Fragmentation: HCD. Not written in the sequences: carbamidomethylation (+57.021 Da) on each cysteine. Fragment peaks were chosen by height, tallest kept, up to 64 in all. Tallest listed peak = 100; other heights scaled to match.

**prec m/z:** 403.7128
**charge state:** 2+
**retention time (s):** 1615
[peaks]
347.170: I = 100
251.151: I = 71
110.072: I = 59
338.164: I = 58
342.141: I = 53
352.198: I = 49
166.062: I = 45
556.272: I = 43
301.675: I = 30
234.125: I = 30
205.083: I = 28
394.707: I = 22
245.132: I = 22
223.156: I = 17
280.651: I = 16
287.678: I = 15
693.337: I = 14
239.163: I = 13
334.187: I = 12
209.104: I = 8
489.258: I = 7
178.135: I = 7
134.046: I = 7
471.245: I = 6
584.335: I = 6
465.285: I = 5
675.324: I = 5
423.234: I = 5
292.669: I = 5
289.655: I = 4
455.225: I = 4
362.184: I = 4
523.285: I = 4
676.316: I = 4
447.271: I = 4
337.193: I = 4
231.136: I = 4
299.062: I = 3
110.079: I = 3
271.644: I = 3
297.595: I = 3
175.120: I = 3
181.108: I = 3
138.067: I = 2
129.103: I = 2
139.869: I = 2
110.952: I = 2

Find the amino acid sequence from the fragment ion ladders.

Neutral mass 805.411 Da (precursor m/z 403.7128, 2+).

With water plus a proton (19.018) as the starting point, the y ladder from the C-terminus reads:
y1 134.046: +115.028 = a gap consistent with D
y2 205.083: +71.037 = A
y3 342.141: +137.058 = H
y4 455.225: +113.084 = L/I
y5 556.272: +101.047 = T
y6 693.337: +137.065 = H
Gap between the last y ion and the whole peptide (MH+): 113.08 = L/I

b ladder, read from the N-terminal end, beginning with a proton (1.007):
b2 251.151: +250.144 = a gap that may be H + L/I (this step gives no order)
b3 352.198: +101.047 = T
b4 465.285: +113.087 = L/I
(MH+ - H2O) less the final b ion: 323.12 = a gap that may be H + W (this step gives no order)

Result: LHTLHA{115.028}, incomplete where a mass is shown. Any L could be I.

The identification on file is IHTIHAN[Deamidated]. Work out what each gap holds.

115.028 Da is N[Deamidated], whose residues add up to 115.027.
The whole peptide comes to 805.408 Da, against 805.411 measured.

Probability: 0.99
Explained peaks: H immonium at 110.072, y1 at 134.046, int(HA-CO) at 181.108, y2 at 205.083, int(HA) at 209.104, a2 at 223.156, b2 at 251.151, b5-H2O++ at 292.669, b5++ at 301.675, b3-H2O at 334.187, b6++ at 337.193, y6-H2O++ at 338.164, y3 at 342.141, y6++ at 347.170, b3 at 352.198, p-H2O++ at 394.707, int(TIHA) at 423.234, b4-H2O at 447.271, y4 at 455.225, b4 at 465.285, int(HTIH) at 489.258, y5 at 556.272, b5-H2O at 584.335, y6-H2O at 675.324, y6 at 693.337